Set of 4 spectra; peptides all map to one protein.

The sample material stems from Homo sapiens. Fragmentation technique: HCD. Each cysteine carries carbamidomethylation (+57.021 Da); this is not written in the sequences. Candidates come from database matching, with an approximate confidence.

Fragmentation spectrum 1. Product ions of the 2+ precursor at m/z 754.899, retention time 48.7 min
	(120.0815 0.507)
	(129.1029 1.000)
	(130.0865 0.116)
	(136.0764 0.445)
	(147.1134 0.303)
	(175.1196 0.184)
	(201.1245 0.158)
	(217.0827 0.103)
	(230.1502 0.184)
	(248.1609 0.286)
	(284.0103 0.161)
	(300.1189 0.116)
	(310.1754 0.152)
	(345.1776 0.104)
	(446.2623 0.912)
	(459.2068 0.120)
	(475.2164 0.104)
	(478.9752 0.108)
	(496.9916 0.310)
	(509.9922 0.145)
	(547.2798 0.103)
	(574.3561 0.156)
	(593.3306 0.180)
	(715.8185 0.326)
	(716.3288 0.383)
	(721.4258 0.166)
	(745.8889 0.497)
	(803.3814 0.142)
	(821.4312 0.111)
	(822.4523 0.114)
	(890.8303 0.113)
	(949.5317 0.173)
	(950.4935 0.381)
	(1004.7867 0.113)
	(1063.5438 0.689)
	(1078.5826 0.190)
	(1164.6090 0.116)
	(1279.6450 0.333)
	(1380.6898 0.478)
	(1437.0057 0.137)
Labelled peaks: 120.0815 is F immonium | 129.1029 is y1-H2O | 130.0865 is y1-NH3 | 147.1134 is y1 | 217.0827 is TD internal | 230.1502 is b2 | 248.1609 is y2 | 345.1776 is b3 | 446.2623 is y4 | 459.2068 is DTLE internal | 593.3306 is y5 | 745.8889 is precursor-H2O^2 | 803.3814 is b7 | 950.4935 is y8 | 1063.5438 is b9 | 1164.6090 is y10 | 1279.6450 is y11 | 1380.6898 is y12
Candidate sequences: {"KTDTLEDLFPTTK": "almost certain, 99%"}

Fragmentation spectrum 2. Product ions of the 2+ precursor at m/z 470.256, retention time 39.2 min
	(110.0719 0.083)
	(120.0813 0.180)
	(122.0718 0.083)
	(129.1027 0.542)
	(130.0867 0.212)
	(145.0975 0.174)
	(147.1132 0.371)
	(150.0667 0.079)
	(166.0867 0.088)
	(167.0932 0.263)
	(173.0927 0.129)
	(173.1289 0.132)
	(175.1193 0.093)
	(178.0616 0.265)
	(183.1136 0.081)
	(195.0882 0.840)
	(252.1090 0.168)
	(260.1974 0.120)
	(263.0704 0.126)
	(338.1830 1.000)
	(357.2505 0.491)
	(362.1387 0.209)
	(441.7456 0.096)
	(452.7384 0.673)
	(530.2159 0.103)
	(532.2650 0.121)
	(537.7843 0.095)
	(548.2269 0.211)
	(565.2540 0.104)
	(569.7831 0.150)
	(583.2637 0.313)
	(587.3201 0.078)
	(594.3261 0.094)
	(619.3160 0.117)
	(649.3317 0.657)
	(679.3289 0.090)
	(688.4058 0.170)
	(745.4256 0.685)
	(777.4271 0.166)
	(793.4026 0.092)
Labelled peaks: 110.0719 is H immonium | 120.0813 is F immonium | 129.1027 is y1-H2O | 130.0867 is y1-NH3 | 147.1132 is y1 | 167.0932 is a2 | 195.0882 is b2 | 252.1090 is b3 | 260.1974 is y2 | 357.2505 is y3 | 441.7456 is y8^2 | 565.2540 is b6-H2O | 583.2637 is b6 | 688.4058 is y6 | 745.4256 is y7 | 793.4026 is b8
Candidate sequences: {"GHGPSFPLK": "almost certain, 99%"}

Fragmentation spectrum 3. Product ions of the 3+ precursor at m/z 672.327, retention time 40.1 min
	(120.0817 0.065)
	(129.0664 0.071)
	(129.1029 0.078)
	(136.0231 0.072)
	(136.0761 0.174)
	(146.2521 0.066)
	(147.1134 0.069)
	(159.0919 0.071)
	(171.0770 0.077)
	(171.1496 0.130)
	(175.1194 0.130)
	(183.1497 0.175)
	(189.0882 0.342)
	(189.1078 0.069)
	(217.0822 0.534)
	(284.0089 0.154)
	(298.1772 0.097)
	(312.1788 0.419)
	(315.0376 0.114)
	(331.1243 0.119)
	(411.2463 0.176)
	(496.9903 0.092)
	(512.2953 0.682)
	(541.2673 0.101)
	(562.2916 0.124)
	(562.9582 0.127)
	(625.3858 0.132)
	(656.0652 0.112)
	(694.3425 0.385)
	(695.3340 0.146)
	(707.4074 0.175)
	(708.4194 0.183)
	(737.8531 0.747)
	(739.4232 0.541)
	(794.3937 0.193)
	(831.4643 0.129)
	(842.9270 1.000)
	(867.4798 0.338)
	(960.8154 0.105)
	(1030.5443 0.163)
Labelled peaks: 136.0761 is Y immonium | 175.1194 is y1 | 189.0882 is a2 | 217.0822 is b2 | 298.1772 is PLS internal | 312.1788 is y2 | 331.1243 is b3 | 411.2463 is y3 | 512.2953 is y4 | 541.2673 is b5 | 625.3858 is y5 | 694.3425 is y12^2 | 737.8531 is y13^2 | 739.4232 is y6 | 794.3937 is y14^2 | 842.9270 is y15^2 | 867.4798 is y7 | 1030.5443 is y8
Candidate sequences: {"TDNPLSGGDQYQNITVHR": "almost certain, 99%"}

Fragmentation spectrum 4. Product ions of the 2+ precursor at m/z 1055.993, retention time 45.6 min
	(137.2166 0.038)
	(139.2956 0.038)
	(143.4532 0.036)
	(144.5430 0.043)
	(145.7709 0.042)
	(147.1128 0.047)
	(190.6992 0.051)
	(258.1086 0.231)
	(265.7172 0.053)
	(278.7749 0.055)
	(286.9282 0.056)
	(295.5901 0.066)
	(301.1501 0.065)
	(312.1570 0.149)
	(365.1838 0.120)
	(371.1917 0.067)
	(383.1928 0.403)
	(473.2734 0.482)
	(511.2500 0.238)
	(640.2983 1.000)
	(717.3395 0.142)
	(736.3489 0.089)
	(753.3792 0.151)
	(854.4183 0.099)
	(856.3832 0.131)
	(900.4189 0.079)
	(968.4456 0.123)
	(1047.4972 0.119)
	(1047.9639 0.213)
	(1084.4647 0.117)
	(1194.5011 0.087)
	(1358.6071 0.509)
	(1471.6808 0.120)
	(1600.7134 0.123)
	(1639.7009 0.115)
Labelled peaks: 147.1128 is y1 | 258.1086 is QE internal | 301.1501 is TAQ internal | 312.1570 is b3 | 365.1838 is b4-H2O | 371.1917 is QEI internal | 383.1928 is b4 | 473.2734 is y5 | 511.2500 is b5 | 640.2983 is b6 | 717.3395 is y7 | 736.3489 is y13^2 | 753.3792 is b7 | 856.3832 is y15-NH3^2 | 900.4189 is y16^2 | 968.4456 is y9 | 1194.5011 is y11-NH3 | 1358.6071 is y12 | 1471.6808 is y13 | 1600.7134 is y14
Candidate sequences: {"[Gln->pyro-Glu]-QVTAQEIFQDNHEDGPTAK": "almost certain, 99%"}

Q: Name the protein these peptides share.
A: X-ray repair cross-complementing protein 5 (XRCC5, P13010).

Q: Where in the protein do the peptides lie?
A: TDNPLSGGDQYQNITVHR (64-81), GHGPSFPLK (187-195), KTDTLEDLFPTTK (469-481), QVTAQEIFQDNHEDGPTAK (547-565).

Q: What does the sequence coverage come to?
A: Sequence coverage is 8% (59 of 732 residues).